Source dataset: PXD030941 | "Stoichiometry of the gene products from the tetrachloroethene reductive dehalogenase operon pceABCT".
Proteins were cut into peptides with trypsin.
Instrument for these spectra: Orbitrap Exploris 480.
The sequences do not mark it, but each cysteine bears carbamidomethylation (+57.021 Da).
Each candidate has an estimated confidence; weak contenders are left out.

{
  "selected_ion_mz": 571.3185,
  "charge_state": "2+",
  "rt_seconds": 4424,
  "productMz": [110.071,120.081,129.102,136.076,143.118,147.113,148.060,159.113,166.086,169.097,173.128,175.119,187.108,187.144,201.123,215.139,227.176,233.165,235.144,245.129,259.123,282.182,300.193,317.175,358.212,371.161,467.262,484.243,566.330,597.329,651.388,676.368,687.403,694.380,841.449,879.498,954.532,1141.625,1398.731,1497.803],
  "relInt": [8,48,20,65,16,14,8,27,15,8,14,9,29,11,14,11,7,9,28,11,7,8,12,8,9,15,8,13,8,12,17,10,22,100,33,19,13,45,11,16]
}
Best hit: YVDLPFLFK
Assignment confidence: 0.65
Observed mass: 1140.622 Da
Fragment ions: 120.08 is Imm-F, 129.10 is y1-H2O, 136.08 is Imm-Y, 147.11 is y1, 235.14 is a2, 245.13 is b2-H2O, 358.21 is int(LPF), 651.39 is y5, 879.50 is y7, 1141.63 is prec